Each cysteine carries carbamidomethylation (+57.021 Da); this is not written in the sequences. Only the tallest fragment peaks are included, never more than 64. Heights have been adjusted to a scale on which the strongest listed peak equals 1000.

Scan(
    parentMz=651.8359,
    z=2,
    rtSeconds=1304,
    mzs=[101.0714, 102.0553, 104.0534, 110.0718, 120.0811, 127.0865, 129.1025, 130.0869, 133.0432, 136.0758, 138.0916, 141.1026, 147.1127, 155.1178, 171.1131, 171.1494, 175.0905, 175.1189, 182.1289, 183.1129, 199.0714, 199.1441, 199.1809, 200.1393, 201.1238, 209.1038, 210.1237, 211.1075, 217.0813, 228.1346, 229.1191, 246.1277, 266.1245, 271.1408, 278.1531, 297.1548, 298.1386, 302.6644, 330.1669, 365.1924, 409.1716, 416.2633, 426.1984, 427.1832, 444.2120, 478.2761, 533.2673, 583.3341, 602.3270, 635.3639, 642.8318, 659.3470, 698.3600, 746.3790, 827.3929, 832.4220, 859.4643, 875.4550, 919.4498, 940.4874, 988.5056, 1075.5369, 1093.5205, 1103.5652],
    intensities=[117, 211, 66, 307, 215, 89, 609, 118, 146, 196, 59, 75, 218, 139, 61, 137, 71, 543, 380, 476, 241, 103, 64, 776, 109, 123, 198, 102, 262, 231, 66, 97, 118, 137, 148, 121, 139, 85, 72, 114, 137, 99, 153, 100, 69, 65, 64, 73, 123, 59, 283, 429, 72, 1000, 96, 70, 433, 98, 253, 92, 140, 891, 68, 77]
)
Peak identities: 101.0714 -> a1, 102.0553 -> immonium E, 175.1189 -> y1, 183.1129 -> int. LS-18, 199.0714 -> int. SE-18, 200.1393 -> a2, 201.1238 -> int. LS, 210.1237 -> b2-18, 211.1075 -> b2-17, 217.0813 -> int. SE, 228.1346 -> b2, 297.1548 -> b3-18, 298.1386 -> b3-17, 330.1669 -> int. SEL, 416.2633 -> y3, 426.1984 -> b4-18, 427.1832 -> b4-17, 444.2120 -> b4, 602.3270 -> y5, 642.8318 -> precursor-18^2+, 659.3470 -> y6, 746.3790 -> y7, 859.4643 -> y8, 988.5056 -> y9, 1075.5369 -> y10
Sequence: QVSELSGGELQR (confidence 99%)
Calculated monoisotopic mass: 1301.6575 Da; Mass error: -0.2 ppm; Matched intensity: 59%; Bonds covered: 8 of 11; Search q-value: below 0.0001; Source protein: ATP binding cassette sub family E (EmuJ_001052900, A0A068YE03); Position in protein: 218-229; Taxon: Echinococcus multilocularis; Observed mass: 1301.657 Da; Residues whose order the peaks leave open: Q1-V2, G8-E9, L10-Q11

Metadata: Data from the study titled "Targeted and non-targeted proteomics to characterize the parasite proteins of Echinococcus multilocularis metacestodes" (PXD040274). Sampled organism(s): Echinococcus multilocularis. Sample details: material: metacestode vesicle tissue; method: nanoLC C18, Q Exactive, data-dependent label-free. The sample was digested using trypsin. The data were collected using HCD fragmentation.